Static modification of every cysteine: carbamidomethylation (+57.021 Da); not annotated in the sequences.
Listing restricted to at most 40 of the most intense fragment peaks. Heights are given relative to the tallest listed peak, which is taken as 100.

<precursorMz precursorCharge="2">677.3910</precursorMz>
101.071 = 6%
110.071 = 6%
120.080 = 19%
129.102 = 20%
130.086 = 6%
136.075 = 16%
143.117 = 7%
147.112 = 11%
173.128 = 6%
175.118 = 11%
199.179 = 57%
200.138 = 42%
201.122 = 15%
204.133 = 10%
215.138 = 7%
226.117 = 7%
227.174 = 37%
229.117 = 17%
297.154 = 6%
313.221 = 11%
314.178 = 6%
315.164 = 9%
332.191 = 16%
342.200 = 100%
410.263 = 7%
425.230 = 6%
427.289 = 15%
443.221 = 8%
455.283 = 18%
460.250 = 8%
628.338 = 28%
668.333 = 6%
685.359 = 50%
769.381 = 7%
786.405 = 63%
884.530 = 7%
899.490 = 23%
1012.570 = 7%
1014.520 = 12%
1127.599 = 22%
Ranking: {"ILDLLTGPAQQGK": "high, 99%"}
Mods: none; Monoisotopic mass: 1352.7664 Da; Precursor mass error: +0.8 ppm; Backbone bonds with an ion: 10 of 12; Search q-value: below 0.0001; Protein match: ATP-dependent protease ATPase subunit HslU (PHATR_41790, B5Y4Z9); Location: 128-140; Precursor neutral mass: 1352.767 Da; Order taken from the database: P8-A9
Ions assigned:
| m/z | ion |
|---|---|
| 101.071 | imm. Q |
| 129.102 | y1-H2O |
| 130.086 | y1-NH3 |
| 147.112 | y1 |
| 199.179 | a2 |
| 201.122 | internal LD-CO |
| 204.133 | y2 |
| 215.138 | internal LT |
| 226.117 | internal GPA |
| 227.174 | b2 |
| 229.117 | internal LD |
| 297.154 | internal PAQ |
| 314.178 | y3-H2O |
| 315.164 | y3-NH3 |
| 332.191 | y3 |
| 342.200 | b3 |
| 427.289 | a4 |
| 443.221 | y4-NH3 |
| 455.283 | b4 |
| 460.250 | y4 |
| 628.338 | y6 |
| 668.333 | y7-NH3 |
| 685.359 | y7 |
| 769.381 | y8-NH3 |
| 786.405 | y8 |
| 899.490 | y9 |
| 1012.570 | y10 |
| 1127.599 | y11 |

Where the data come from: The analysed material came from Phaeodactylum tricornutum. The sample: material: cells. Peptides were generated by digestion with trypsin. The spectra were recorded on Q Exactive Plus.